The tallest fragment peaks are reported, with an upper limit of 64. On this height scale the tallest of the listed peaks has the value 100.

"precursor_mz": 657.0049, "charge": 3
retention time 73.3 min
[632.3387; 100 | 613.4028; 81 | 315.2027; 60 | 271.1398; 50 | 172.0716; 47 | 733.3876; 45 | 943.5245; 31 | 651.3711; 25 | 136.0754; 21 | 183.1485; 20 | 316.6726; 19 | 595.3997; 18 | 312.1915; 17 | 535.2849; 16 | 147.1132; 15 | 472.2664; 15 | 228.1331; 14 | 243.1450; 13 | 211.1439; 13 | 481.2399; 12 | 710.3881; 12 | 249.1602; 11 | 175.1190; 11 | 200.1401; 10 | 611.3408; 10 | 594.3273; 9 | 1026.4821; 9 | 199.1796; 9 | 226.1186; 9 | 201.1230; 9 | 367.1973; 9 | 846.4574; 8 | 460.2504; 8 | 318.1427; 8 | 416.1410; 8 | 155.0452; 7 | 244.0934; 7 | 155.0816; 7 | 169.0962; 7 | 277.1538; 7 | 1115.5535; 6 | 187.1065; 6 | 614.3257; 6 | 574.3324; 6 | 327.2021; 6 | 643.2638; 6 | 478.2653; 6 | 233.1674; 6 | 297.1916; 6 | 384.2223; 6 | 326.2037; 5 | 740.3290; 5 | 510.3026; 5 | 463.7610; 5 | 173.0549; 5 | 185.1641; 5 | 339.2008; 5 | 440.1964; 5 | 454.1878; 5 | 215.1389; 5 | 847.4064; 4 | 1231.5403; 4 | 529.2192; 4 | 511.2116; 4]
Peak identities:
136.0754 → immonium Y
147.1132 → y1
155.0452 → b2-NH3
155.0816 → internal-PG
169.0962 → internal-PA
172.0716 → b2
173.0549 → internal-DG
183.1485 → internal-PL-CO
200.1401 → y2-H2O
201.1230 → y2-NH3
211.1439 → internal-PL
215.1389 → internal-LT
228.1331 → internal-LN
243.1450 → a3
244.0934 → internal-DGA
271.1398 → b3
297.1916 → y3-H2O
312.1915 → internal-PLT
315.2027 → y3
316.6726 → y6²⁺
318.1427 → internal-PGY
327.2021 → internal-NVL
367.1973 → y7²⁺
384.2223 → b4
472.2664 → y9²⁺
478.2653 → y4
481.2399 → b5-NH3
535.2849 → y5
594.3273 → b6-NH3
632.3387 → y6
733.3876 → y7
943.5245 → y9
1026.4821 → b11
Sequences that fit:
  GNVLNLDGAGDPLTPGYPAK, probability 99%
PTMs: none | Theoretical neutral mass: 1967.9953 Da | Mass error: -1.2 ppm | Share of listed intensity explained: 67% | Bond coverage: 10 of 19 | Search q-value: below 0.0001 | Organism: Bos taurus | Stretches of unproven order: G1-N2, N5-D11, P12-L13, P18-A19

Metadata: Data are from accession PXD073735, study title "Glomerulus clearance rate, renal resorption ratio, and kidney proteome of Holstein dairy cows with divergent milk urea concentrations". Biological source: Bos taurus. Sample conditions: strain: German Holstein; material: kidney cortex and medulla; medium: total mixed ration, 15% crude protein. Proteins were digested with trypsin. Acquisition instrument: Q Exactive HF.